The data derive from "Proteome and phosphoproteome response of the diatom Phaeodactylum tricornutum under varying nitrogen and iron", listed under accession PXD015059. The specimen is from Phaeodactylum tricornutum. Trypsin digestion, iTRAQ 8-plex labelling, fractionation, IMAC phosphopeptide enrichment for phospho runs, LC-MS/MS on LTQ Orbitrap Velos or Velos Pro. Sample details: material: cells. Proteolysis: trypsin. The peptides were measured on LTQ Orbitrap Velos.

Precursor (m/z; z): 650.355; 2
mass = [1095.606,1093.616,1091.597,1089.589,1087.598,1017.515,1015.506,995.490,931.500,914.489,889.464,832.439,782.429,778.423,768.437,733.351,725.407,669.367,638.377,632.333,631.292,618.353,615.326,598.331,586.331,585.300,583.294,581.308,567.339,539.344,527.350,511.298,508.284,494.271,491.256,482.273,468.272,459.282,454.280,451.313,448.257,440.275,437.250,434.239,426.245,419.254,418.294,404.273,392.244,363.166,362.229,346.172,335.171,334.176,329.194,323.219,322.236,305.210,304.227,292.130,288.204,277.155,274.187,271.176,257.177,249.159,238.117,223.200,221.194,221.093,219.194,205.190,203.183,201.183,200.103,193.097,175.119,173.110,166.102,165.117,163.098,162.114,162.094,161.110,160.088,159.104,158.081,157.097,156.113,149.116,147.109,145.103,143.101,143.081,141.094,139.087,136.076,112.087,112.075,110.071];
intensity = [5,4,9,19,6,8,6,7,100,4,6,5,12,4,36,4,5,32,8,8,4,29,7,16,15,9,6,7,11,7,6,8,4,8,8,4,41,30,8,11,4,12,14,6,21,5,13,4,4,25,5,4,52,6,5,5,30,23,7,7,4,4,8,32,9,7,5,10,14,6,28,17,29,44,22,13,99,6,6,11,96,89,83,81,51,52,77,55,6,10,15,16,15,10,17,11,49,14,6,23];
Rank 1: [+304.2054]-YVASGPM[+15.9949]VR
ID confidence: 90%
Bond coverage: 7 of 8
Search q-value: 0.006
From protein: Lipoyl synthase 2, mitochondrial (PHATRDRAFT_28652, B7G3Y9)
Protein's organism: Phaeodactylum tricornutum
Measured neutral mass: 1298.695 Da
Residues whose order the peaks leave open: P6-M7
Peaks accounted for: imm. R-NH3 (112.09), imm. Y (136.08), y1 (175.12), y2 (274.19), cleaved tag (305.21), a1 (440.28), b1 (468.27), y5-CH4SO (511.30), a2 (539.34), b2 (567.34), parent-CH4SO++ (618.35), b3 (638.38), y7-CH4SO (669.37), b4 (725.41), y7 (733.35), b5 (782.43), y8 (832.44)